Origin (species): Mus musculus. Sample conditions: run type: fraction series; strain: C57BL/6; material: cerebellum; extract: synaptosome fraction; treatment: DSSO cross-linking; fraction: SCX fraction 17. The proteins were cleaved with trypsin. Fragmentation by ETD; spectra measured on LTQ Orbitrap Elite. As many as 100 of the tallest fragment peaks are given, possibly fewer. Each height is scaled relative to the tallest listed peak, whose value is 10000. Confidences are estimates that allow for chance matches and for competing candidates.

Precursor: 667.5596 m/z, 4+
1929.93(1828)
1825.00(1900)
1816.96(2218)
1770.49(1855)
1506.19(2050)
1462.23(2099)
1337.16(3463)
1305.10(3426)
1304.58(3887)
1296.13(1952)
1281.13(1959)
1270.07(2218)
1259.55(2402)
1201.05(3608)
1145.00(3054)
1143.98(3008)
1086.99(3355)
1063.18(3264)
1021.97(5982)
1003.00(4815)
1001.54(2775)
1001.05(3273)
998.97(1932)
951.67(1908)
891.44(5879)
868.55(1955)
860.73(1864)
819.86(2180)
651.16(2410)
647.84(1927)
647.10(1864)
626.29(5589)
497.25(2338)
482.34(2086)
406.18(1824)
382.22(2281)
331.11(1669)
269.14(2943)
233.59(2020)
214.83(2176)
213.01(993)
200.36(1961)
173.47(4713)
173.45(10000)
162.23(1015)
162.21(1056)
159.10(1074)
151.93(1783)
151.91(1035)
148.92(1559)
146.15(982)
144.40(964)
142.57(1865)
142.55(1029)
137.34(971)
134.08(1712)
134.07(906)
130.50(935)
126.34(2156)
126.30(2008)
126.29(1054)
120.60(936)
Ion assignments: 647.84: z11²⁺ | 1021.97: z17²⁺ | 1143.98: z19²⁺ +DE | 269.14: c2 +HN | 382.22: c3 +L | 497.25: c4 +D | 626.29: c5 +E | 1201.05: c20²⁺
First choice: HNLDEDEPEDYELVQIISEDHK
Certainty: 0.90
Formula: C114H171N29O45
Precursor error: +4.1 ppm
Intensity explained: 18%
Precursor neutral mass: 2666.209 Da